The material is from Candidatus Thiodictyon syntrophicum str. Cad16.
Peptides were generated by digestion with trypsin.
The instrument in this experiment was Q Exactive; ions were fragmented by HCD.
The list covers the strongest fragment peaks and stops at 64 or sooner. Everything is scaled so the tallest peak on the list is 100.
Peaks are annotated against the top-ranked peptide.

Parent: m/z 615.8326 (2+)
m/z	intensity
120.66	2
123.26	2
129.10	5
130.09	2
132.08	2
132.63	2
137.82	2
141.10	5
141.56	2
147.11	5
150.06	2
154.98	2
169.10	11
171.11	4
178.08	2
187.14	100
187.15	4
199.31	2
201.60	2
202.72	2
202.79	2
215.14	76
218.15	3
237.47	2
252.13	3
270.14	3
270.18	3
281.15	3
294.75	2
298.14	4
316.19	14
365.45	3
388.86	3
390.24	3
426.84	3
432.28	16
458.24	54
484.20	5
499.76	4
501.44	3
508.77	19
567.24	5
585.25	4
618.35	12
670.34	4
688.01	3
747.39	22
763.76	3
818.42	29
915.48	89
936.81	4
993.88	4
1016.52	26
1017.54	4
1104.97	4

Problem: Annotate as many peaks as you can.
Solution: {"147.11": "y1", "218.15": "y2", "432.28": "y4", "618.35": "y6", "747.39": "y7", "818.42": "y8", "915.48": "y9", "458.24": "y9(2+)", "1016.52": "y10", "508.77": "y10(2+)", "215.14": "b2", "316.19": "b3", "129.10": "y1-H2O", "130.09": "y1-NH3", "499.76": "y10-H2O(2+)", "187.14": "a2", "141.10": "internal PA-CO", "169.10": "internal PA", "252.13": "internal TPA-H2O", "270.14": "internal TPA", "298.14": "internal PAE", "484.20": "internal PAEAD", "585.25": "internal PAEADT"}

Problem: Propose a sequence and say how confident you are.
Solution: {"TLTPAEADTLAK": 0.99}

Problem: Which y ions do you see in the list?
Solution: y1, y2, y4, y6, y7, y8, y9 and y10.

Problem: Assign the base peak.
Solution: The peak at m/z 187.14 belongs to a2, i.e. the first 2 residues (TL), charge 1+, minus CO.

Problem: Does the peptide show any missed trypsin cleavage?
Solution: No site was missed.